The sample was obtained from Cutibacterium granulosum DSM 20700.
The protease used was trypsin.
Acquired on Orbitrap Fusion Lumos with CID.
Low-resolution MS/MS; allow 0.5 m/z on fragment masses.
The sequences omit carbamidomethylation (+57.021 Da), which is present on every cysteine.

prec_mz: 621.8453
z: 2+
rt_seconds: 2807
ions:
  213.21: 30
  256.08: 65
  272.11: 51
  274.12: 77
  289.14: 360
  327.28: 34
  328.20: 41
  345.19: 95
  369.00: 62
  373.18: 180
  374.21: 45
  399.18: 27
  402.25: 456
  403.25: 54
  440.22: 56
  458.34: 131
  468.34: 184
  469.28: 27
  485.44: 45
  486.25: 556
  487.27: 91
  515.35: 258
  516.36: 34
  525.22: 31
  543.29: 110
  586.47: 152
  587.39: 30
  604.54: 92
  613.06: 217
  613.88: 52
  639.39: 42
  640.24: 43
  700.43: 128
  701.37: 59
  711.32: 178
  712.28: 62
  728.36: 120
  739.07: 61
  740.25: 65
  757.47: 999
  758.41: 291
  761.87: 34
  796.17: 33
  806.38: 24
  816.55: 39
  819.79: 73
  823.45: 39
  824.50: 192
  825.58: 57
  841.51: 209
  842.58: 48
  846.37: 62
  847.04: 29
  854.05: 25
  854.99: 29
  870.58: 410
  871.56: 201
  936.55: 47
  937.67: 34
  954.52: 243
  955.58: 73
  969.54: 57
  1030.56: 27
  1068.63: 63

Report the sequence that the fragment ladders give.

From precursor m/z 621.8453 and charge 2+, the neutral mass comes to 1241.676 Da.

y fragments, read from the C-terminus, starting with one water and one proton (19.018):
y2 289.14: +270.12 = a mass that would fit N + R
y3 402.25: +113.11 = L/I
y4 515.35: +113.10 = L/I
y5 586.47: +71.12 = A
y6 700.43: +113.96 = N
y7 757.47: +57.04 = G
y8 870.58: +113.11 = L/I
y9 969.54: +98.96 = V
From: last y ion; to: whole peptide (MH+); difference: 273.14 = a mass that would fit C(+57.02) + L/I, or S + W

The b-ion series, read from the N-terminus, with a start of 1.007 (one proton):
b(n) 274.12: +273.11 = a mass that would fit C(+57.02) + L/I, or S + W
b(n) 373.18: +99.06 = V
b(n) 486.25: +113.07 = L/I
b(n) 543.29: +57.04 = G
b(n) 728.36: +185.07 = a mass that would fit A + N, or G + K/Q
b(n) 841.51: +113.15 = L/I
b(n) 954.52: +113.01 = L/I
b(n) 1068.63: +114.11 = N
The gap from the last b ion to the whole peptide (MH+, less water) is 156.04, which corresponds to R

What the steps support is [gap 273.11]VLGNALLNR; they leave the rest open. Each L may be isoleucine.

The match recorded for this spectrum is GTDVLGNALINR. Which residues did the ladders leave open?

GTD accounts for the 273.11 gap (calc. 273.096).
Its calculated mass is 1241.673 Da, and the precursor gives 1241.676.

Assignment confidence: secure, 99%
Fragment matches: 256.08 [b3-H2O+] | 272.11 [y2-NH3+] | 274.12 [b3+] | 289.14 [y2+] | 345.19 [a4+] | 373.18 [b4+] | 374.21 [b4+ isotope] | 402.25 [y3+] | 403.25 [y3+ isotope] | 458.34 [a5+] | 468.34 [b5-H2O+] | 485.44 [y9++] | 486.25 [b5+] | 487.27 [b5+ isotope] | 515.35 [y4+] | 516.36 [y4+ isotope] | 525.22 [b6-H2O+] | 543.29 [b6+] | 586.47 [y5+] | 587.39 [y5+ isotope] | 613.06 [precursor-H2O++] | 639.39 [b7-H2O+] | 640.24 [b7-NH3+] | 700.43 [y6+] | 701.37 [y6+ isotope] | 711.32 [b8-NH3+] | 712.28 [b8-NH3+ isotope] | 728.36 [b8+] | 757.47 [y7+] | 758.41 [y7+ isotope] | 823.45 [b9-H2O+] | 824.50 [b9-NH3+] | 825.58 [b9-NH3+ isotope] | 841.51 [b9+] | 842.58 [b9+ isotope] | 870.58 [y8+] | 871.56 [y8+ isotope] | 936.55 [b10-H2O+] | 937.67 [b10-H2O+ isotope] | 954.52 [b10+] | 955.58 [b10+ isotope] | 969.54 [y9+] | 1068.63 [b11+]